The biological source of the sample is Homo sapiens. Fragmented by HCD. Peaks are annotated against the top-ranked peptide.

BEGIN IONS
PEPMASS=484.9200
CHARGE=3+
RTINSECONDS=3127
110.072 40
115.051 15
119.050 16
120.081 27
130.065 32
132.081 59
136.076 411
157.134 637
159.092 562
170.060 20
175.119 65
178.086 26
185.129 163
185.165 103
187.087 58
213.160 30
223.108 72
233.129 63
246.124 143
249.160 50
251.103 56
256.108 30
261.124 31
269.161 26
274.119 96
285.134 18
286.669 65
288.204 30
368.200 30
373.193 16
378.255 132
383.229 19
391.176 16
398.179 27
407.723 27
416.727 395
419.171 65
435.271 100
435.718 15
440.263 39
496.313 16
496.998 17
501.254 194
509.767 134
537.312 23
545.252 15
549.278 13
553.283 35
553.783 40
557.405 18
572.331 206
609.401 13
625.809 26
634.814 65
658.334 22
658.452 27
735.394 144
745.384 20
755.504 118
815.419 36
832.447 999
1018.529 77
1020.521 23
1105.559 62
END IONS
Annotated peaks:
175.119  y1 +R
288.204  y2 +L
435.271  y3 +F
572.331  y4 +H
286.669  y4^2
735.394  y5 +Y
368.200  y5^2
832.447  y6 +P
416.727  y6^2
1018.529  y7 +W
509.767  y7^2
1105.559  y8 +S
553.283  y8^2
634.814  y9^2 +Y
185.129  b2 +AL
815.419  y6-17
501.254  y7-17^2
625.809  y9-18^2
157.134  a2
223.108  int. YS-28
233.129  int. PY-28
246.124  int. SW-28
251.103  int. YS
256.108  int. SW-18
261.124  int. PY
274.119  int. SW
285.134  int. HF
398.179  int. PYH
545.252  int. PYHF
658.334  int. PYHFL
110.072  immonium H
120.081  immonium F
136.076  immonium Y
159.092  immonium W
553.783  y8^2 isotope
Sequence: ALYSWPYHFLR, secure, 99%
PTMs: none; Calculated monoisotopic mass: 1451.7350 Da; Error: +2.2 ppm; Intensity explained: 83%; Cleavages seen: 9 of 10; From protein: Docking protein 3 (DOK3, Q7L591); Position in protein: 255-265; Taxon: Homo sapiens; Measured neutral mass: 1451.738 Da